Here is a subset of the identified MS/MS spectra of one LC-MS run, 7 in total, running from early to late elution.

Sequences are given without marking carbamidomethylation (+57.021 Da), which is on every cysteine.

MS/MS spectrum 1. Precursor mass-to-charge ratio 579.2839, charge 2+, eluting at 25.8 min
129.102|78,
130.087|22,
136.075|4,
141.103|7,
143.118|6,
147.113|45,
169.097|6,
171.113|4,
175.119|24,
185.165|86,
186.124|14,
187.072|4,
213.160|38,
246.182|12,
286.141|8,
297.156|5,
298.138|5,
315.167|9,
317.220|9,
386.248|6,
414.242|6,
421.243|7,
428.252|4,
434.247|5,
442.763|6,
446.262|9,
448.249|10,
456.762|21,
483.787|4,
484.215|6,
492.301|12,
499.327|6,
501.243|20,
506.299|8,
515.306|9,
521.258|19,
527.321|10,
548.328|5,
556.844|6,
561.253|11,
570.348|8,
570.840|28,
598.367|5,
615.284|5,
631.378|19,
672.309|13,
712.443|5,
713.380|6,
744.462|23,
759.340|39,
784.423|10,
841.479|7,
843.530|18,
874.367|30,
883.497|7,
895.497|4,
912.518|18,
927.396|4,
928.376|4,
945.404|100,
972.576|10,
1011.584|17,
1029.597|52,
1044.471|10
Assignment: IVADSGNPNDR (99%)
Mods: none; Protein match: Luciferin 4-monooxygenase (A0A8R2HPJ2); Taxon: Bombyx mori
Annotated peaks:
y1 175.119
y4 501.243
y5 615.284
y6 672.309
y7 759.340
y8 874.367
y9 945.404
y10 1044.471
b2 213.160
y4-NH3 484.215
y9-H2O 927.396
y9-NH3 928.376
a2 185.165
int. VAD 286.141

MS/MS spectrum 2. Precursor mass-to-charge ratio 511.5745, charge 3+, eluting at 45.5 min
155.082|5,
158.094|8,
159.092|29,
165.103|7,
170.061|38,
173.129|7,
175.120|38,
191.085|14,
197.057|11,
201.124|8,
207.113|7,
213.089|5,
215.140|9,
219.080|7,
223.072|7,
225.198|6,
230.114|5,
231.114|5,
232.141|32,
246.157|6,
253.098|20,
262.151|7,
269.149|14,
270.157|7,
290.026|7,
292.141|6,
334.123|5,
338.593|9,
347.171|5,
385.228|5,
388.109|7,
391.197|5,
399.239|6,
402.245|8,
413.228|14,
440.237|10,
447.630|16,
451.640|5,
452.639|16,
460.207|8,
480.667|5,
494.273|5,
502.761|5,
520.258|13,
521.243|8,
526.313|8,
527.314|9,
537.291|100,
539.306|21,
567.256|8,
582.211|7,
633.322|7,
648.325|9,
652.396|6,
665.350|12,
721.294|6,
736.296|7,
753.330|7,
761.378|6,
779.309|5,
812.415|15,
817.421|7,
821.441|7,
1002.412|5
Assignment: WM(ox)GTTQFQPGHAR (99%)
Mods: oxidation on M2
Annotated peaks:
y1 175.120
y2 246.157
y4 440.237
y5 537.291
y5(2+) 269.149
y6 665.350
y7 812.415
b2 334.123
b6 721.294
y1-NH3 158.094
y6-NH3 648.325
int. PGH 292.141
immonium W 159.092

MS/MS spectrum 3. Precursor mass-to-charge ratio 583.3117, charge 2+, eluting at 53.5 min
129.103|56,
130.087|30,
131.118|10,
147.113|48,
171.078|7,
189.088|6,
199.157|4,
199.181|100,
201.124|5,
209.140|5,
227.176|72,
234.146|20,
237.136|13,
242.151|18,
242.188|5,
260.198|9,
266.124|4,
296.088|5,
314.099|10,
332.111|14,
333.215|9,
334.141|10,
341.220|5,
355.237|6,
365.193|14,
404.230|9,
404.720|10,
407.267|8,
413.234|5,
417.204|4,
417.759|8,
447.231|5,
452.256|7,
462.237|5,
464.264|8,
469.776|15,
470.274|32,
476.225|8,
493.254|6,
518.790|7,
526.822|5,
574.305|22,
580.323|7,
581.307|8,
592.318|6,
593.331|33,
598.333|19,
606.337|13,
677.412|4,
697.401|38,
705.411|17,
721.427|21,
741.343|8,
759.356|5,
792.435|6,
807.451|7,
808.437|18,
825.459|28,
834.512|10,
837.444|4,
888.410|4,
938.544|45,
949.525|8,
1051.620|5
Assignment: ESDLKGEFLK (99%)
Mods: none; Protein match: Protein disulfide-isomerase (erp57, Q587N3); Taxon: Bombyx mori
Annotated peaks:
y1 147.113
y2 260.198
y3 407.267
y5 593.331
y6 721.427
y7 834.512
y7(2+) 417.759
y9(2+) 518.790
b3 332.111
b7 759.356
y1-H2O 129.103
y1-NH3 130.087
y2-H2O 242.188
b3-H2O 314.099
b7-H2O 741.343
b8-H2O 888.410
a2 189.088
precursor-H2O(2+) 574.305
int. GEF 334.141
int. KGEF 462.237
Probable co-eluting peptide: LILQVQHVSK/2 at m/z 582.86, with b2 227.176, y2 234.146, y3 333.215, y4 470.274, y5 598.333, y6 697.401, y7 825.459, y8 938.544

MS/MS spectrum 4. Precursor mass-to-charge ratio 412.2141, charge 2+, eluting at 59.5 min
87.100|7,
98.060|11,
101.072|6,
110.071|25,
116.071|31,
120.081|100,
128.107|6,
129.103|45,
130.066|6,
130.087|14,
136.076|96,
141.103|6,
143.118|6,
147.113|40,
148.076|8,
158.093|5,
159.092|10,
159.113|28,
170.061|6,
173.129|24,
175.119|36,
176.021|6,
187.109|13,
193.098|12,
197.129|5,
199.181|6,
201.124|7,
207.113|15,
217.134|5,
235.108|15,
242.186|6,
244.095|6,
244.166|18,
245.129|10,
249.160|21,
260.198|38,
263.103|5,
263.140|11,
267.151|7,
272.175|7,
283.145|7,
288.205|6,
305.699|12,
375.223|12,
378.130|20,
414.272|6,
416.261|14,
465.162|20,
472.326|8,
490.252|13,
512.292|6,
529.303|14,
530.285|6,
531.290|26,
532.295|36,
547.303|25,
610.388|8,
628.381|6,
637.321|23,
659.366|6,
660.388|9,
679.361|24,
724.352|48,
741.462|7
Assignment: VSFDDLK (99%)
Mods: none; Protein match: Amine oxidase domain-containing protein (101736057, A0A8R2C7N8); Taxon: Bombyx mori
Annotated peaks:
y1 147.113
y2 260.198
y3 375.223
y4 490.252
y5 637.321
y6 724.352
b2 187.109
y1-H2O 129.103
y1-NH3 130.087
y2-H2O 242.186
a2 159.113
int. FDD 378.130
int. SFDD 465.162
immonium F 120.081

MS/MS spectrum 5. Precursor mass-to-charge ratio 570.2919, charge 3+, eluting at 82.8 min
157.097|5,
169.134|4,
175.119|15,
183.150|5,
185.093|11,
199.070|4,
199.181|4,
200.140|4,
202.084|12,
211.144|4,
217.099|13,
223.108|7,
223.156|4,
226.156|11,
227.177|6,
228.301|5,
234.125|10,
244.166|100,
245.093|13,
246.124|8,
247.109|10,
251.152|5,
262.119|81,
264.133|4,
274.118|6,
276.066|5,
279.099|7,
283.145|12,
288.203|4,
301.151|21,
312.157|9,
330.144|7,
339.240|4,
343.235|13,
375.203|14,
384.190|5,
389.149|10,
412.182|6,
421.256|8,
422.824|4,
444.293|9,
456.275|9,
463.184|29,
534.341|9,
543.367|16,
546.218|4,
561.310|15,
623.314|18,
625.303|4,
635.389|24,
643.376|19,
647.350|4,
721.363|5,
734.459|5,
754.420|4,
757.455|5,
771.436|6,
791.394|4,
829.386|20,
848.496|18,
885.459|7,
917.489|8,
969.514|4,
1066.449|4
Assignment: FNIPSYDTQSNVVPK (90%)
Mods: none; Protein match: Arylphorin (733005, Q1HPP4); Taxon: Bombyx mori
Annotated peaks:
y2 244.166
y3 343.235
y6 643.376
y7 771.436
b2 262.119
b3 375.203
y2-H2O 226.156
b2-NH3 245.093
a2 234.125
int. SNV 301.151
int. QSN 330.144
int. PSYD 463.184
Probable co-eluting peptide: HIGSIDPACDVVAVVR/3 at m/z 569.97, with y1 175.119, b2 251.152, y4 444.293, b6 623.314, y7 757.455, y8 917.489

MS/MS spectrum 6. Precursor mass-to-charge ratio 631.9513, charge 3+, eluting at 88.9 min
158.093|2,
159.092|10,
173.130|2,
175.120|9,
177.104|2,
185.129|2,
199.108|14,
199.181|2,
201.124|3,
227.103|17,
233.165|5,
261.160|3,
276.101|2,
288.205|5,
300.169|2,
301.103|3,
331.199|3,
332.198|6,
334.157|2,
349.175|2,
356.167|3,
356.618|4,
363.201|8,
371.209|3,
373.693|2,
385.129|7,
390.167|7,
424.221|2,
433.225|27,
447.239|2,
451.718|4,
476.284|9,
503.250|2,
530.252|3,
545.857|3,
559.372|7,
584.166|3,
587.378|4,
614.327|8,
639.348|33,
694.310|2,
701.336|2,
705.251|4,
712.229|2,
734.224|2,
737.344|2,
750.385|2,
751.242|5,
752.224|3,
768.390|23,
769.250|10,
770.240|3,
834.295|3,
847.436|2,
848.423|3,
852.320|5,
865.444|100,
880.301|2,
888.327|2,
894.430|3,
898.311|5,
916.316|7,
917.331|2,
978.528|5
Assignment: SSM(ox)DM(ox)QGFIPEYLSTR (99%)
Mods: oxidation on M3 and oxidation on M5
Annotated peaks:
y1 175.120
y3 363.201
y4 476.284
y5 639.348
y6 768.390
y7 865.444
y7(2+) 433.225
y8 978.528
b5 584.166
b6 712.229
b7 769.250
b8 916.316
y1-NH3 158.093
y6-H2O 750.385
y7-H2O 847.436
y7-NH3 848.423
y7-H2O(2+) 424.221
b7-CH4SO 705.251
b7-H2O 751.242
b7-NH3 752.224
b8-CH4SO 852.320
b8-H2O 898.311
a8 888.327
int. LS-CO 173.130
int. PE-CO 199.108
int. LS 201.124
int. PE 227.103
int. FI-CO 233.165
int. FI 261.160
int. M(ox)Q 276.101
int. PEY 390.167
int. IPEY 503.250

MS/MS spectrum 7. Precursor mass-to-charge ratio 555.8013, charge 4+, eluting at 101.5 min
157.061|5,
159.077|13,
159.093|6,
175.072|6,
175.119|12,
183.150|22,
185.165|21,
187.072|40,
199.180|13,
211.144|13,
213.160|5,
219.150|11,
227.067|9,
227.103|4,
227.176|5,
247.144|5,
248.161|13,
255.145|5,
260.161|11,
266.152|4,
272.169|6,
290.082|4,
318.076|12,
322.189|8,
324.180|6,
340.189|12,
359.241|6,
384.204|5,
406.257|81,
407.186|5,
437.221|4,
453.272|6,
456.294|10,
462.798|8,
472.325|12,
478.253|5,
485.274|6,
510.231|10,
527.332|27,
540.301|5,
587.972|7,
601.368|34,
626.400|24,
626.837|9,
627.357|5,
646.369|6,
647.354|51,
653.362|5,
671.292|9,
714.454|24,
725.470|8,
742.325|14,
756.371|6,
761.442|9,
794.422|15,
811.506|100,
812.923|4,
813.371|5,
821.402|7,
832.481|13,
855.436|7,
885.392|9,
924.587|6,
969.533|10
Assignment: IVFVHGSIDPWHALGITETK (90%)
Mods: none; Protein match: Serine protease K12H4.7 (A0A8R2QY60); Taxon: Bombyx mori
Annotated peaks:
y2 248.161
y4 478.253
y7 761.442
y8 832.481
y9 969.533
y9(2+) 485.274
y11(2+) 626.837
y15(2+) 812.923
y16(3+) 587.972
b2 213.160
a2 185.165
immonium W 159.093
Probable co-eluting peptide: GELPLELALR/2 at m/z 555.83, with y1 175.119, b2 187.072, y3 359.241, y4 472.325, y5 601.368, y6 714.454, y7 811.506, y8 924.587

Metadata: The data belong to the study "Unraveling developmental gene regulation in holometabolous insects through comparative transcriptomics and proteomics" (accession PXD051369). Species of origin: Bombyx mori. The sample: material: whole animal; time: pupa, day 3 post-pupation; stage: pupa. Enzymatic digestion was performed using trypsin. Spectra were recorded on Orbitrap Exploris 480 using HCD fragmentation.